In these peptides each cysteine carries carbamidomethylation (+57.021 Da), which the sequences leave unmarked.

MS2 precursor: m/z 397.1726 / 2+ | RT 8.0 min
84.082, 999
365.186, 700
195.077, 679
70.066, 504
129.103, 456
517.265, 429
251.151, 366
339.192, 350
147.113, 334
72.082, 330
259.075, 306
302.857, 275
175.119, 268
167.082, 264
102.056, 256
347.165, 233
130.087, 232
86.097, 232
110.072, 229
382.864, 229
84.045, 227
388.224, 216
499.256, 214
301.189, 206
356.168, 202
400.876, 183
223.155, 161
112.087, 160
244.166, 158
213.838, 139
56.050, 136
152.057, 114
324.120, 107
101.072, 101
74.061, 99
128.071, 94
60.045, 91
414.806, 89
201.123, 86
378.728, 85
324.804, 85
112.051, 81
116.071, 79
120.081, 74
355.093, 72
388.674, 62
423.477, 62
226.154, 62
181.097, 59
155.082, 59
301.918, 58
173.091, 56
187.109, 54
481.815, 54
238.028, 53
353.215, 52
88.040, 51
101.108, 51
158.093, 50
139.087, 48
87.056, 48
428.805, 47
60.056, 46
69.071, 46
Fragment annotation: 147.11: y1 | 244.17: y2 | 301.19: y3 | 388.22: y4 | 517.27: y5 | 129.10: y1-H2O | 130.09: y1-NH3 | 226.15: y2-H2O | 499.26: y5-H2O | 259.08: b2-H2O | 102.06: a1 | 60.05: immonium S | 70.07: immonium P | 84.05: immonium E-H2O | 84.08: immonium K-NH3 | 101.11: immonium K
Call: EM(ox)ESGPK
Assignment confidence: 99%
Modified residues: oxidation on M2 | Monoisotopic mass: 792.3324 Da | Precursor mass error: -2.2 ppm | Matched intensity: 40% | Cleavages seen: 5 of 6 | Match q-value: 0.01 | Protein: Hematopoietic lineage cell-specific protein (HCLS1, P14317) | Protein positions: 72-78 | Organism: Homo sapiens | Neutral mass: 792.331 Da | Order not shown by the fragments: E1-M2

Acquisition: Organism(s): Homo sapiens. Sample conditions: time: 3 h; method: label-free. The proteins had been digested by trypsin. Precursors were fragmented using HCD.